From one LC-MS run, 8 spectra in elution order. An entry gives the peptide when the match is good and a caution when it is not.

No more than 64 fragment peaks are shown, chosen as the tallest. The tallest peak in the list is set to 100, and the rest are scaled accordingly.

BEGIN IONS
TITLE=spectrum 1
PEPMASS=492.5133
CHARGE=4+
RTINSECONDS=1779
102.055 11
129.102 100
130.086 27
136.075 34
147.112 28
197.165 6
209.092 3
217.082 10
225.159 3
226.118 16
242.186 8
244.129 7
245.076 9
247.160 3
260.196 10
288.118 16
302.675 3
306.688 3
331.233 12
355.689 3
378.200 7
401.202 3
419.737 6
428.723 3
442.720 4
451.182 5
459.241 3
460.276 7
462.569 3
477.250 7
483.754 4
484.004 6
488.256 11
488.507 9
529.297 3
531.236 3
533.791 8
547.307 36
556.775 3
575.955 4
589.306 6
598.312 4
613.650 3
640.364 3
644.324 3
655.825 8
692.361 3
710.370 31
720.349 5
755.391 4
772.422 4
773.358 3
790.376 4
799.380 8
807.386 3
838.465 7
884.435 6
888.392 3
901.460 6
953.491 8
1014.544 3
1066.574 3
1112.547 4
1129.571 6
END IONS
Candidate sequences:
1. KQ[Deamidated]WLKESISDVGFGMLK (confidence 25%)
2. MAEAELHKERLQAIAEK (confidence 20%)
The evidence is split between these peptides.
Labelled peaks, assuming the first: 147.11 y1 | 260.20 y2 | 953.49 y9 | 477.25 y9++ | 1066.57 y10 | 533.79 y10++ | 613.65 y16+++ | 901.46 b7 | 1014.54 b8 | 129.10 y1-H2O | 130.09 y1-NH3 | 242.19 y2-H2O | 884.44 b7-NH3 | 442.72 b7-NH3++ | 488.26 precursor-NH3++++ | 102.06 E immonium | 488.51 precursor-NH3++++ isotope

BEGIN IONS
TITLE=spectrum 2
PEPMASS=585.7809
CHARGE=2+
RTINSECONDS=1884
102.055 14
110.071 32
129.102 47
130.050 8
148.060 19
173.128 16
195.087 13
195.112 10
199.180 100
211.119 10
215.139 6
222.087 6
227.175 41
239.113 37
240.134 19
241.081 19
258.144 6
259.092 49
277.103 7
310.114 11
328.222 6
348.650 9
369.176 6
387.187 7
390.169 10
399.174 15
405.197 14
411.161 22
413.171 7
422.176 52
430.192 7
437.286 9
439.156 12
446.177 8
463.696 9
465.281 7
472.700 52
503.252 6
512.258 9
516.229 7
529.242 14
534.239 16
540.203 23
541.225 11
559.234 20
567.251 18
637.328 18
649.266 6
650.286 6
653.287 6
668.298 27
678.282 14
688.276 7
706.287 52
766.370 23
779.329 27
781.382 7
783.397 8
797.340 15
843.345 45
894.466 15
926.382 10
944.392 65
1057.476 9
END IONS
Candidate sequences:
1. IITHGDEKEE (confidence 90%)
Labelled peaks: 148.06 y1 | 277.10 y2 | 405.20 y3 | 534.24 y4 | 649.27 y5 | 706.29 y6 | 843.35 y7 | 422.18 y7++ | 944.39 y8 | 472.70 y8++ | 1057.48 y9 | 529.24 y9++ | 227.18 b2 | 328.22 b3 | 465.28 b4 | 637.33 b6 | 766.37 b7 | 894.47 b8 | 512.26 b9++ | 130.05 y1-H2O | 259.09 y2-H2O | 387.19 y3-H2O | 516.23 y4-H2O | 688.28 y6-H2O | 413.17 y7-H2O++ | 926.38 y8-H2O | 463.70 y8-H2O++ | 503.25 b9-H2O++ | 199.18 a2 | 437.29 a4 | 195.09 internal HG | 211.12 internal TH-CO | 215.14 internal IT | 239.11 internal TH | 240.13 internal EK-H2O | 258.14 internal EK | 310.11 internal HGD | 411.16 internal THGD | 430.19 internal GDEK | 439.16 internal HGDE | 102.06 E immonium | 110.07 H immonium

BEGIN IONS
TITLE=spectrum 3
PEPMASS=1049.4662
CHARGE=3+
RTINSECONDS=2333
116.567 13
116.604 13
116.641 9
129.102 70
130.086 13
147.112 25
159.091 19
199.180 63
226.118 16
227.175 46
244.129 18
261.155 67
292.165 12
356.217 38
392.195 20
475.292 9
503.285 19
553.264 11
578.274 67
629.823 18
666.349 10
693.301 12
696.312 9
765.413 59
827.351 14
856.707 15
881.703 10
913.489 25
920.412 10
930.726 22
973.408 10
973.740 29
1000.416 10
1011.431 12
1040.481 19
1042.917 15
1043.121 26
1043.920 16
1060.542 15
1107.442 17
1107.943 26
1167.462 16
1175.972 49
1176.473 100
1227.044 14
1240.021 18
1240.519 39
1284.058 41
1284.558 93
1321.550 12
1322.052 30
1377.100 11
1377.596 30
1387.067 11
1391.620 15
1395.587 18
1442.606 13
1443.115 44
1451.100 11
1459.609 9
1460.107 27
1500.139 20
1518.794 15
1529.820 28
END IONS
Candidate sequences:
1. LIEFYKHESC[Carbamidomethyl]GQC[Carbamidomethyl]TPC[Carbamidomethyl]REGVDWMNK picked at isotope +2 (confidence 99%)
Labelled peaks: 147.11 y1 | 261.16 y2 | 392.20 y3 | 578.27 y4 | 693.30 y5 | 1391.62 y11 | 696.31 y11++ | 1042.92 y17++ | 1107.44 y18++ | 1175.97 y19++ | 1240.02 y20++ | 1321.55 y21++ | 1459.61 y23++ | 973.41 y23+++ | 227.18 b2 | 356.22 b3 | 503.29 b4 | 666.35 b5 | 1060.54 b8 | 1284.06 b21++ | 1377.10 b22++ | 1442.61 b23++ | 129.10 y1-H2O | 130.09 y1-NH3 | 244.13 y2-NH3 | 1167.46 y19-NH3++ | 1451.10 y23-NH3++ | 913.49 b7-H2O | 199.18 a2 | 475.29 a4 | 1043.12 precursor-NH3+++ | 292.17 internal YK | 553.26 internal IEFY | 159.09 W immonium | 973.74 y23+++ isotope | 1107.94 y18++ isotope | 1176.47 y19++ isotope | 1240.52 y20++ isotope | 1284.56 b21++ isotope | 1322.05 y21++ isotope | 1377.60 b22++ isotope | 1443.12 b23++ isotope | 1460.11 y23++ isotope

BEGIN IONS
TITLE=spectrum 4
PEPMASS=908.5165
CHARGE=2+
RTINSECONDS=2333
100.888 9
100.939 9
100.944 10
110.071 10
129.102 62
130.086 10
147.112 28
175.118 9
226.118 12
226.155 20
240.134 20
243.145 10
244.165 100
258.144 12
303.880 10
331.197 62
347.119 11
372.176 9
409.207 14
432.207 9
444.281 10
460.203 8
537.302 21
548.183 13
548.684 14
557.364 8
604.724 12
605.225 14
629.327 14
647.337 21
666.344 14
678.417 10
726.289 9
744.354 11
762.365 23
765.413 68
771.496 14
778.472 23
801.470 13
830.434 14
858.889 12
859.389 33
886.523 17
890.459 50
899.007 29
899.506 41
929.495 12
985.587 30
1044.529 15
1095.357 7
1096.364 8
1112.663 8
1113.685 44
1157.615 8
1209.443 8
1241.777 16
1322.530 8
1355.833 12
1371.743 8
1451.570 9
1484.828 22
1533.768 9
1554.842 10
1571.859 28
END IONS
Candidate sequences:
1. GSDSLNKKVDLTLLSPK picked at isotope +1 (confidence 99%)
Labelled peaks: 147.11 y1 | 244.17 y2 | 331.20 y3 | 444.28 y4 | 557.36 y5 | 771.50 y7 | 886.52 y8 | 985.59 y9 | 1113.69 y10 | 1241.78 y11 | 1355.83 y12 | 678.42 y12++ | 778.47 y14++ | 347.12 b4 | 460.20 b5 | 830.43 b8 | 929.50 b9 | 1044.53 b10 | 1157.62 b11 | 1371.74 b13 | 1484.83 b14 | 1571.86 b15 | 129.10 y1-H2O | 130.09 y1-NH3 | 226.16 y2-H2O | 1554.84 b15-NH3 | 432.21 a5 | 899.01 precursor-H2O++ | 899.51 precursor-NH3++ | 243.15 internal NK

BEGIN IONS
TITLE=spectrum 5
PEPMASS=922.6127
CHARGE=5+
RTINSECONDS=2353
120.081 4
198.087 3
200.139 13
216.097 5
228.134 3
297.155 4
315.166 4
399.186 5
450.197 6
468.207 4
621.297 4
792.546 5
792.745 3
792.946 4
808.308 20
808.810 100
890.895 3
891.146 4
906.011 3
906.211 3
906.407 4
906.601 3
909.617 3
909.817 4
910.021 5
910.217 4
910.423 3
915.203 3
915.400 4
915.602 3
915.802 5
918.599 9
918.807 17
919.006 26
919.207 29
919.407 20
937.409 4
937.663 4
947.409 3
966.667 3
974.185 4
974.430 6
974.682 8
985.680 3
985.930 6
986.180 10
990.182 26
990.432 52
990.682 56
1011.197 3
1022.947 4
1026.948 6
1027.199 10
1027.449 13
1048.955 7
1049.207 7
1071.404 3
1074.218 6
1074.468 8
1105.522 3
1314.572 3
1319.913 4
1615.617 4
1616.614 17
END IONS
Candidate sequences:
1. QSVTSFPDADAFHHQVHDDDLLSSSEEEC[Carbamidomethyl]KDRERPM[Oxidation]YGR picked at isotope +2 (confidence 55%)
Labelled peaks: 399.19 y9+++ | 1022.95 y16++ | 947.41 y23+++ | 1319.91 y33+++ | 216.10 b2 | 315.17 b3 | 198.09 b2-H2O | 297.16 b3-H2O | 918.60 precursor-H2O^5 | 918.81 precursor-NH3^5 | 120.08 F immonium | 919.01 precursor-NH3^5 isotope | 919.21 precursor-NH3^5 2nd isotope | 919.41 precursor-NH3^5 3rd isotope

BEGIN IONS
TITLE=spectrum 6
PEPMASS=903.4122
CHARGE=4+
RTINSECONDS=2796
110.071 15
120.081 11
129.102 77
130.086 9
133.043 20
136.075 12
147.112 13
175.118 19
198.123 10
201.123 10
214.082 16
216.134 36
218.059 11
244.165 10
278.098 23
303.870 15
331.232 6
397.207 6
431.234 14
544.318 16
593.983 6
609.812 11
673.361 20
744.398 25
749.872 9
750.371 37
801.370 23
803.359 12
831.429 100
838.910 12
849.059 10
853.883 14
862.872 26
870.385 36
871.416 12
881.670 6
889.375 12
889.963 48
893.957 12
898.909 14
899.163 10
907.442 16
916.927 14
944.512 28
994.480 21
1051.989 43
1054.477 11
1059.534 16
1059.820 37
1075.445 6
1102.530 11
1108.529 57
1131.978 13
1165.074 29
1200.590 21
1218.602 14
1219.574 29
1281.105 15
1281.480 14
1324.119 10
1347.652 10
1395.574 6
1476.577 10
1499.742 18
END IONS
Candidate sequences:
1. GC[Carbamidomethyl]SKPLC[Carbamidomethyl]C[Carbamidomethyl]SC[Carbamidomethyl]ALLDSSHSELKC[Carbamidomethyl]DISAEIQQR picked at isotope +1 (confidence 99%)
Labelled peaks: 175.12 y1 | 431.23 y3 | 544.32 y4 | 673.36 y5 | 744.40 y6 | 831.43 y7 | 944.51 y8 | 1059.53 y9 | 1219.57 y10 | 1347.65 y11 | 838.91 y14++ | 907.44 y15++ | 994.48 y17++ | 1051.99 y18++ | 1108.53 y19++ | 1165.07 y20++ | 1200.59 y21++ | 1324.12 y23++ | 1059.82 y27+++ | 218.06 b2 | 803.36 b7 | 1281.48 b11 | 1075.45 b19++ | 1131.98 b20++ | 889.38 b23+++ | 898.91 precursor-NH3++++ | 198.12 internal SK-H2O | 201.12 internal IS | 216.13 internal SK | 110.07 H immonium | 133.04 C(cam) immonium | 899.16 precursor-NH3++++ isotope

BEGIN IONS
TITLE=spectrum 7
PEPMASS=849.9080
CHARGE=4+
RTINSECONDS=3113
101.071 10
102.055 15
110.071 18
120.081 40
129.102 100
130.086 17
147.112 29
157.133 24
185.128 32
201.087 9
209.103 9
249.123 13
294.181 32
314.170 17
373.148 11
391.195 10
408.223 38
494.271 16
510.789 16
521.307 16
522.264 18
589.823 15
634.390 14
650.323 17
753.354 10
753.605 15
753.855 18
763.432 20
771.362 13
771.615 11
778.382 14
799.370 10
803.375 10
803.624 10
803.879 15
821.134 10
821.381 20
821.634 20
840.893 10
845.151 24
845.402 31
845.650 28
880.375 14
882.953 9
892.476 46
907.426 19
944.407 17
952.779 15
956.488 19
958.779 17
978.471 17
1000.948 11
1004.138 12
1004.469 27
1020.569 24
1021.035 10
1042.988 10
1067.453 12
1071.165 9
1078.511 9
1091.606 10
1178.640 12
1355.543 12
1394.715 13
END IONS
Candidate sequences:
1. LAEAHQQEC[Carbamidomethyl]C[Carbamidomethyl]QKFEQLSESAKEELINFK picked at isotope +2 (confidence 99%)
Labelled peaks: 147.11 y1 | 294.18 y2 | 408.22 y3 | 521.31 y4 | 634.39 y5 | 763.43 y6 | 892.48 y7 | 1020.57 y8 | 510.79 y8++ | 1091.61 y9 | 1178.64 y10 | 589.82 y10++ | 1394.72 y12 | 882.95 y15++ | 956.49 y16++ | 1004.14 y24+++ | 803.38 y26++++ | 821.13 y27++++ | 185.13 b2 | 314.17 b3 | 522.26 b5 | 650.32 b6 | 778.38 b7 | 907.43 b8 | 1067.45 b9 | 1355.54 b11 | 880.38 b14++ | 944.41 b15++ | 1000.95 b16++ | 958.78 b24+++ | 129.10 y1-H2O | 130.09 y1-NH3 | 391.20 y3-NH3 | 157.13 a2 | 494.27 a5 | 845.15 precursor-NH3++++ | 201.09 internal AE | 209.10 internal AH | 101.07 Q immonium | 102.06 E immonium | 110.07 H immonium | 120.08 F immonium | 803.62 y26++++ isotope | 803.88 y26++++ 2nd isotope | 821.38 y27++++ isotope | 821.63 y27++++ 2nd isotope | 845.40 precursor-NH3++++ isotope | 845.65 precursor-NH3++++ 2nd isotope | 1004.47 y24+++ isotope

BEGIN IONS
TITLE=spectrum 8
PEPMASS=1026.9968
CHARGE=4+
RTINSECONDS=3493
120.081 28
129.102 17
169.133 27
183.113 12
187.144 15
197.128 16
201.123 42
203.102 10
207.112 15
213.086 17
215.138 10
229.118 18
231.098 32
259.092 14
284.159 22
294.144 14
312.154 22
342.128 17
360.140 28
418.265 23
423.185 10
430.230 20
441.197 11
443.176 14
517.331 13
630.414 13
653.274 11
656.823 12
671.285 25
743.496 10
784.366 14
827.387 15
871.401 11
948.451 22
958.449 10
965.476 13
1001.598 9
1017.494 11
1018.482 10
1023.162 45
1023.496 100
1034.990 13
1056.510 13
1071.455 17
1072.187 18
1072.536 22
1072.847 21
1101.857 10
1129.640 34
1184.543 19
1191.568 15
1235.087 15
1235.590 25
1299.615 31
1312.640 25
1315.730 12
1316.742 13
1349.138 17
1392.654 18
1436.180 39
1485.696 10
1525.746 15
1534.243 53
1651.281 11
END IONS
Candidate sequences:
1. EVTEETISFPVSSVESALEHEYDLVKLDESFYGPEK picked at isotope +2 (confidence 90%)
Labelled peaks: 430.23 y4 | 827.39 y7 | 1071.46 y9 | 1184.54 y10 | 1312.64 y11 | 656.82 y11++ | 1034.99 y17++ | 1191.57 y20++ | 1235.09 y21++ | 1299.62 y22++ | 1349.14 y23++ | 1392.65 y24++ | 1436.18 y25++ | 1485.70 y26++ | 1534.24 y27++ | 1023.16 y27+++ | 1072.19 y28+++ | 1651.28 y29++ | 229.12 b2 | 129.10 y1-H2O | 1525.75 y27-NH3++ | 312.15 b3-H2O | 441.20 b4-H2O | 671.29 b6-H2O | 784.37 b7-H2O | 871.40 b8-H2O | 1018.48 b9-H2O | 201.12 a2 | 169.13 internal PV-CO | 187.14 internal TI-CO | 197.13 internal PV | 203.10 internal TE-CO | 213.09 internal TE-H2O | 215.14 internal TI | 231.10 internal TE | 259.09 internal EE | 284.16 internal PVS | 342.13 internal TEE-H2O | 360.14 internal TEE | 120.08 F immonium | 1023.50 y27+++ isotope | 1235.59 y21++ isotope

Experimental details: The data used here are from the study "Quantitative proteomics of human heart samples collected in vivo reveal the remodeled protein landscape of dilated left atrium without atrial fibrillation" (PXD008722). Organism: Homo sapiens. The proteins underwent trypsin digestion. Spectra were recorded on Q Exactive using HCD fragmentation.